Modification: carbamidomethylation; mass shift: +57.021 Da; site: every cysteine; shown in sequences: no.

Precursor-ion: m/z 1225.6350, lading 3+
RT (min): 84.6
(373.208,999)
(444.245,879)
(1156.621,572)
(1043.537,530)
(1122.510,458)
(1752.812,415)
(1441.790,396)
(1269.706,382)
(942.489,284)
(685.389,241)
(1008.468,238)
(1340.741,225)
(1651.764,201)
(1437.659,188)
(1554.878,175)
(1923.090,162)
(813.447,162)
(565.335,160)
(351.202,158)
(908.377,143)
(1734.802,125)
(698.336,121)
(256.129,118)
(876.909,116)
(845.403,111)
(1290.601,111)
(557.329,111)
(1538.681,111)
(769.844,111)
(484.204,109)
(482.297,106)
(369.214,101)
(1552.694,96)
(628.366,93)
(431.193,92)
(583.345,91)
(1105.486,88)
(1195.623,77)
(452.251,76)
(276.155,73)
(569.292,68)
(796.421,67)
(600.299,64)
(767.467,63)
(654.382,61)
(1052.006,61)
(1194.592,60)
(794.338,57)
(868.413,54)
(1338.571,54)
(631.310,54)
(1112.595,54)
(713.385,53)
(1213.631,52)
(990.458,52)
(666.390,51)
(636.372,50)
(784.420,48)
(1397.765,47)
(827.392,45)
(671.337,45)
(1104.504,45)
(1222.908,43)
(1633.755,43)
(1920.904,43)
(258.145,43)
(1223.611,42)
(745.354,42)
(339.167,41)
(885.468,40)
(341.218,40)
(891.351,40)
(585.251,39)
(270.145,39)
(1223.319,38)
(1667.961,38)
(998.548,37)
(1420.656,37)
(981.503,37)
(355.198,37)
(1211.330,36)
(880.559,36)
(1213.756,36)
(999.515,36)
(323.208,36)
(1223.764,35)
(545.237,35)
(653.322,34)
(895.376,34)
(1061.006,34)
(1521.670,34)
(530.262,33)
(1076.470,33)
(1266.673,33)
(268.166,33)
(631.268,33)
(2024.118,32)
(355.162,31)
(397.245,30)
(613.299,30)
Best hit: ITPEGAEFYNPAFDVTPASLITAIITEQGAIAPEK
Posterior probability: 99%
Alternatives: -
Mods: none; Calculated mass: 3673.8767 Da; Share of listed intensity explained: 75%; Cleavages seen: 26 of 34; From protein: Methylthioribose-1-phosphate isomerase (mtnA, P74497); Protein's organism: Synechocystis sp.; Order taken from the database: I1-A6, P11-A12, P17-A18, E34-K35
Peak assignments: int PAS (256.129) | y2-H2O (258.145) | int TPA (270.145) | y2 (276.155) | int PEGA (355.162) | y3-H2O (355.198) | int VTPA (369.214) | y3 (373.208) | int PAFD (431.193) | y4 (444.245) | int PASLI (482.297) | int PEGAE (484.204) | int PAFDV (530.262) | y5 (557.329) | b6 (569.292) | int PASLIT (583.345) | y6 (628.366) | int PEGAEF (631.268) | int PAFDVT (631.310) | y7 (685.389) | b7 (698.336) | y8-NH3 (796.421) | y8 (813.447) | b8-H2O (827.392) | b8 (845.403) | y9 (942.489) | b9-H2O (990.458) | b9 (1008.468) | y10 (1043.537) | b10-H2O (1104.504) | b10-NH3 (1105.486) | b10 (1122.510) | y11 (1156.621) | y12 (1269.706) | b12 (1290.601) | y13 (1340.741) | b13 (1437.659) | y14 (1441.790) | b14 (1552.694) | y15 (1554.878) | b15-H2O (1633.755) | b15 (1651.764) | y16 (1667.961) | b16-H2O (1734.802) | b16 (1752.812) | b18 (1920.904) | y19 (1923.090) | y20 (2024.118)

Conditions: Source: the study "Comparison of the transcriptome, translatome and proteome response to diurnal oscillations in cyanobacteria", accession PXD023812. The biological source of the sample is Synechocystis sp. PCC 6803 substr. GT-I. The sample: strain: PCC 6803 substrain GT-I; material: cells; medium: BG-11; setting: turbidostat photobioreactor, artificial day-night light regime, 7% CO2. Digestion was done with trypsin. The mass spectrometer used was Q Exactive HF, with HCD as the fragmentation method.